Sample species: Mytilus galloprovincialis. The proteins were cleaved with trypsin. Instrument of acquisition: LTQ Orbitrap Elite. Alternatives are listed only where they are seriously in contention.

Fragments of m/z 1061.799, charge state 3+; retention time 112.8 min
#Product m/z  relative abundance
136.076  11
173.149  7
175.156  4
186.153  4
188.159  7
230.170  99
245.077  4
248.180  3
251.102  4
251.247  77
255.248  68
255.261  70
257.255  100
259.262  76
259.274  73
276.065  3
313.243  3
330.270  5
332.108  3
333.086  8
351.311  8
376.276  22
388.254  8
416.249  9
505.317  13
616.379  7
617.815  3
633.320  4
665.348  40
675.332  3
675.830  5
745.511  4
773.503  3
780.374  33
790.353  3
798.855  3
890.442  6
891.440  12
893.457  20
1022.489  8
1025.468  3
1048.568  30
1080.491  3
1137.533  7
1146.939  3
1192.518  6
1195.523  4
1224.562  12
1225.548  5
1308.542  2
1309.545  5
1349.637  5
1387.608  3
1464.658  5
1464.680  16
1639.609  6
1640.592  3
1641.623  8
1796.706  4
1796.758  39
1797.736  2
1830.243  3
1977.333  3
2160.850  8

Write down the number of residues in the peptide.
The peptide has 20 residues.

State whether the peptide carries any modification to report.
Yes, record a TMT 6/10/11-plex tag on the N-terminus, a TMT 6/10/11-plex tag on K2, carbamidomethylation on C3, carbamidomethylation on C9, carbamidomethylation on C18 and a TMT 6/10/11-plex tag on K20.

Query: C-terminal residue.
That is lysine (K).

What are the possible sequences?
1. (tmt)-WK(tmt)C(cam)DGEDDC(cam)GDYSDEIDC(cam)EK(tmt), 99%

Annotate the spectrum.
376.276 [y1] | 505.317 [y2] | 665.348 [y3] | 780.374 [y4] | 893.457 [y5] | 1022.489 [y6] | 1137.533 [y7] | 1224.562 [y8] | 1387.608 [y9] | 416.249 [b1] | 773.503 [b2] | 1048.568 [b4] | 617.815 [b6++] | 1349.637 [b7] | 675.332 [b7++] | 1464.680 [b8] | 1796.758 [b11] | 388.254 [a1] | 745.511 [a2] | 332.108 [int SDE] | 333.086 [int C(cam)DG] | 633.320 [int K(tmt)C(cam)D] | 136.076 [immonium Y] | 230.170 [tag ion]

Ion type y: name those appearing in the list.
y1, y2, y3, y4, y5, y6, y7, y8 and y9.